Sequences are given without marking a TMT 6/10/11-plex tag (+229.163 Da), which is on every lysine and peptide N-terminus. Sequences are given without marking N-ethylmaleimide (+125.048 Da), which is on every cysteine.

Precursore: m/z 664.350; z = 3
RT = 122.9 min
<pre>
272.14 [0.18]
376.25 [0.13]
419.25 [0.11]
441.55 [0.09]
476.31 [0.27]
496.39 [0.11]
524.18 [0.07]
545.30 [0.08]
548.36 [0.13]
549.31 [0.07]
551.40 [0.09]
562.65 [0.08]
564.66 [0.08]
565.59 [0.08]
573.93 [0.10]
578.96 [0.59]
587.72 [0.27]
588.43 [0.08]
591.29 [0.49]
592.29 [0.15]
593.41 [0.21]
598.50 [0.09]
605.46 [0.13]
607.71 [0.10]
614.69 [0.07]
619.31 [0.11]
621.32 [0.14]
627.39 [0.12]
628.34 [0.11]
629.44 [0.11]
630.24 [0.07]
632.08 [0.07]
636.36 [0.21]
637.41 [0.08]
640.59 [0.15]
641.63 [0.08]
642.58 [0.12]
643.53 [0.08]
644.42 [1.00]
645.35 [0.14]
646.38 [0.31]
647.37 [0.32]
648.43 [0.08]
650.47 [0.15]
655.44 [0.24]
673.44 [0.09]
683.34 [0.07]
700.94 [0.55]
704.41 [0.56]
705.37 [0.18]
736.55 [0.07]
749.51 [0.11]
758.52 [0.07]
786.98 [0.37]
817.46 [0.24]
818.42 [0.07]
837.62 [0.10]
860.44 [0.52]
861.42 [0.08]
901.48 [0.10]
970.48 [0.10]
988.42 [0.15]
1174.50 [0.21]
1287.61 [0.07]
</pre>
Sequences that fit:
1) TLTQCSWLLDGFPR | very strong, 99%
Modified residues: only the fixed ones | Matched intensity: 60% | Cleavages seen: 10 of 13 | Taxon: Mus musculus | Residues the ladder does not order: T1-T3, P13-R14
Peaks accounted for: y2 +PR at 272.14, y3 +F at 419.25, y4 +G at 476.31, y5 +D at 591.29, y6 +L at 704.41, y7 +L at 817.46, b3 +TLT at 545.30, b4 +Q at 673.44, b5 +C at 901.48, b6 +S at 988.42, b7 +W at 1174.50, b7 2+ at 587.72, b8 +L at 1287.61, b8 2+ at 644.42, b9 2+ +L at 700.94, b10 2+ +D at 758.52, b11 2+ +G at 786.98, b12 2+ +F at 860.44, b4-H2O at 655.44, b6-H2O at 970.48, b7-H2O 2+ at 578.96, b10-H2O 2+ at 749.51, y5 13C at 592.29, y6 13C at 705.37, y7 13C at 818.42

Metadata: Organism(s): Mus musculus. Proteins were cut into peptides with trypsin. Run on LTQ Orbitrap Velos, fragmented with CID. Low-resolution MS/MS; allow 0.5 m/z on fragment masses.